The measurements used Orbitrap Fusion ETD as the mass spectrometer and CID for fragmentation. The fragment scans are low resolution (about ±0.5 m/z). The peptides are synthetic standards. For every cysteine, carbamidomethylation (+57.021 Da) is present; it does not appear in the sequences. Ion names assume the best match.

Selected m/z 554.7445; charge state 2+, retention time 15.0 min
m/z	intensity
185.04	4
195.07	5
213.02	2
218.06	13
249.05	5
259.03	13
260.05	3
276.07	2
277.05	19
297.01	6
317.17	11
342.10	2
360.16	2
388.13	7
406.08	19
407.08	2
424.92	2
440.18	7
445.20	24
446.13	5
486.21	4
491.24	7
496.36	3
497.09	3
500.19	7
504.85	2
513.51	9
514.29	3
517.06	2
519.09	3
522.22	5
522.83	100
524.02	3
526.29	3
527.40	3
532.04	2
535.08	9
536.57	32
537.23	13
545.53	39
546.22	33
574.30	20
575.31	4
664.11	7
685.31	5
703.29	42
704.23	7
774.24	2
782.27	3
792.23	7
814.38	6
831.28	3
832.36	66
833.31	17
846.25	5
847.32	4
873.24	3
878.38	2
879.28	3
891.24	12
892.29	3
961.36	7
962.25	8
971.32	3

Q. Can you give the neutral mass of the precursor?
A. A neutral mass of 1107.474 Da follows from (m/z − 1.00728) × 2.

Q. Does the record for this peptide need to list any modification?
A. Yes, the peptide carries oxidation on M1.

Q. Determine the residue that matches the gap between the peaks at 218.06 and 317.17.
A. They sit 99.11 apart, and that matches valine (V) (residue mass 99.07).

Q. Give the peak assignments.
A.
ion	m/z
y2 +AK	218.06
y3 +V	317.17
y5 +GA	445.20
y6 +E	574.30
y7 +E	703.29
y8 +E	832.36
y9 +E	961.36
b2 +M[Oxidation]E	277.05
b3 +E	406.08
b4 +E	535.08
b5 +E	664.11
b7 +GA	792.23
b8 +V	891.24
b9 +A	962.25
y7-H2O	685.31
y8-H2O	814.38
b2-H2O	259.03
b4-H2O	517.06
b7-H2O	774.24
b8-H2O	873.24
a2	249.05
p-H2O++	545.53
b3 isotope	407.08
y5 isotope	446.13
y6 isotope	575.31
y7 isotope	704.23
y8 isotope	833.31
b8 isotope	892.29

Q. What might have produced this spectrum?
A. M[Oxidation]EEEEGAVAK
Posterior probability: 99%

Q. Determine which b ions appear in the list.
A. b2, b3, b4, b5, b7, b8 and b9.

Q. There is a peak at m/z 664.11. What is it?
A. m/z 664.11 is assigned as b5, that is, the first 5 residues (MEEEE), charge 1+.

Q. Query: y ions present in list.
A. y2, y3, y5, y6, y7, y8 and y9.